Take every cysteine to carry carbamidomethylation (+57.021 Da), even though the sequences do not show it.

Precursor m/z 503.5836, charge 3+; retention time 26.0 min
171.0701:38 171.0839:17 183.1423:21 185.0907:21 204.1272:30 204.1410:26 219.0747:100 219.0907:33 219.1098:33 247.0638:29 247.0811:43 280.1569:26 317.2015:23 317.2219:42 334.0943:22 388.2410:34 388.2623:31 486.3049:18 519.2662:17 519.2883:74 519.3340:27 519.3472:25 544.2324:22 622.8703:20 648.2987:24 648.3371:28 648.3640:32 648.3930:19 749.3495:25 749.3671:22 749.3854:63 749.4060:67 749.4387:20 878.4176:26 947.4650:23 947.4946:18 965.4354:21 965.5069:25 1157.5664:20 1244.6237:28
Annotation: 185.0907 is SP internal | 204.1410 is y_2 | 219.0747 is a_2 | 247.0811 is b_2 | 317.2219 is y_3 | 334.0943 is b_3 | 388.2623 is y_4 | 519.2883 is y_5 | 544.2324 is b_5 | 648.3371 is y_6 | 749.3854 is y_7 | 878.4176 is y_8 | 947.4650 is y_9-H2O | 965.4354 is y_9 | 1157.5664 is y_11-H2O | 1244.6237 is y_12-H2O
Match: DMSPLSETEMALGK
Match confidence: very strong, 99%
Theoretical neutral mass: 1507.6898 Da; Mass error: +25.9 ppm; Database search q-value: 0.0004; Order taken from the database: D1-M2, P4-L5, G13-K14

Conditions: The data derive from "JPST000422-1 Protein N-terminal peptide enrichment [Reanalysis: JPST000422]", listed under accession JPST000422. The digestion used trypsin. These spectra were measured on Orbitrap Fusion Lumos.